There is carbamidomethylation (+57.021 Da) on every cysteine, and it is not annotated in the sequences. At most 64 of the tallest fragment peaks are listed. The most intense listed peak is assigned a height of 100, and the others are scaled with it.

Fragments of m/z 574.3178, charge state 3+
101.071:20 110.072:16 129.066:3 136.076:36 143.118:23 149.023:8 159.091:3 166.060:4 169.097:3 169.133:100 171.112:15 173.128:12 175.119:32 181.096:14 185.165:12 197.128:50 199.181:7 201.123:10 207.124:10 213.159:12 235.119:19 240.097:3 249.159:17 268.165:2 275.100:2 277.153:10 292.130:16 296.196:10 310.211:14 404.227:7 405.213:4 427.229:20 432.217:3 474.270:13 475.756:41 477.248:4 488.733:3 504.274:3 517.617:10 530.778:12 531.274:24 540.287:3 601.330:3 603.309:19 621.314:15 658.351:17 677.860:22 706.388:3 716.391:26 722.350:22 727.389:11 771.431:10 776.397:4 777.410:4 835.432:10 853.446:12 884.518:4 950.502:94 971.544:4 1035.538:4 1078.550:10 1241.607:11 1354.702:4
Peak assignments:
* 175.119 = y1 +R
* 474.270 = y4 +ALD
* 603.309 = y5 +E
* 716.391 = y6 +L
* 853.446 = y7 +H
* 427.229 = y7^2+
* 950.502 = y8 +P
* 475.756 = y8^2+
* 1078.550 = y9 +Q
* 1241.607 = y10 +Y
* 621.314 = y10^2+
* 1354.702 = y11 +L
* 677.860 = y11^2+
* 727.389 = y12^2+ +V
* 517.617 = y13^3+ +P
* 171.112 = b2 +VA
* 268.165 = b3 +P
* 771.431 = b7
* 835.432 = y7-18
* 530.778 = y9-18^2+
* 531.274 = y9-17^2+
* 143.118 = a2
* 169.097 = AP internal
* 169.133 = PV-28 internal
* 185.165 = VL-28 internal
* 197.128 = PV internal
* 207.124 = PH-28 internal
* 213.159 = VL internal
* 235.119 = PH internal
* 249.159 = LY-28 internal
* 277.153 = LY internal
* 292.130 = YQ internal
* 310.211 = PVL internal
* 405.213 = LYQ internal
* 601.330 = PVLYQ internal
* 101.071 = imm. Q
* 110.072 = imm. H
* 136.076 = imm. Y
Rank 1: VAPVLYQPHLEALDR
Match confidence: 0.99
Modified residues: none; Elemental formula: C79H125N21O22; Monoisotopic mass: 1719.9308 Da; Intensity explained: 83%; Precursor neutral mass: 1719.932 Da; Order not fixed by the main ion series: V1-A2, A12-D14

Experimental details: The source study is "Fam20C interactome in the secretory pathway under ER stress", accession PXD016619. The biological material was derived from Homo sapiens. The sample: strain: HepG2; material: cells; genotype: FLAG-tagged Fam20C overexpression; extract: anti-FLAG immunoprecipitation, in-gel digest. Enzymatic digestion was performed using trypsin. Recorded with HCD fragmentation (instrument: Q Exactive).